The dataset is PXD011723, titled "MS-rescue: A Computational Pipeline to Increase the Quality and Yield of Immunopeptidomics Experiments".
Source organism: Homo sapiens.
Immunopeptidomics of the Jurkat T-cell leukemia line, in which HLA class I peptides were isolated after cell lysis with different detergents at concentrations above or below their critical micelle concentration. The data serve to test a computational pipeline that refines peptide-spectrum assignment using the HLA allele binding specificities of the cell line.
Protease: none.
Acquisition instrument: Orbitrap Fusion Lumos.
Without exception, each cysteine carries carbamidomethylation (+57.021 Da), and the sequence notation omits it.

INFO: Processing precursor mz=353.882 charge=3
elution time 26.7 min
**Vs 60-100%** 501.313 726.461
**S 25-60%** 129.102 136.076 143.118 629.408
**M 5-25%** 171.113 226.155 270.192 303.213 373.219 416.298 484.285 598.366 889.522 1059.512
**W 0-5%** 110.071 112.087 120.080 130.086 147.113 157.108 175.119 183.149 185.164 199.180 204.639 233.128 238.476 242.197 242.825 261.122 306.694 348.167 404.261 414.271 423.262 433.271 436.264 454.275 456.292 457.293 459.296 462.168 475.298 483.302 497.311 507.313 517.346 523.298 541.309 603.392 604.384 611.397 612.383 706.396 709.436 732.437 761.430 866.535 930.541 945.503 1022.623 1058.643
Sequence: GLYPKPRTK (prob. 98%)
Molecular formula: C49H82N14O12
Calculated mass: 1058.6237 Da
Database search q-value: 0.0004
From protein: F-box DNA helicase 1 (FBH1, Q8NFZ0)
Residues: 40-48
Protein's organism: Homo sapiens
Stretches of unproven order: G1-L2, R7-T8
Peak assignments: 501.313 is y4; 726.461 is y6; 136.076 is immonium Y; 129.102 is y1-18; 143.118 is a2; 629.408 is y5; 889.522 is y7; 226.155 is int. PK; 484.285 is y4-17; 171.113 is b2; 483.302 is y4-18; 233.128 is int. YP-28; 436.264 is y7-18^2+; 147.113 is y1; 261.122 is int. YP; 541.309 is b5-18; 306.694 is y5-17^2+; 612.383 is y5-17; 709.436 is y6-17; 404.261 is y3; 242.825 is y6^3+; 130.086 is y1-17; 112.087 is immonium R-17; 611.397 is y5-18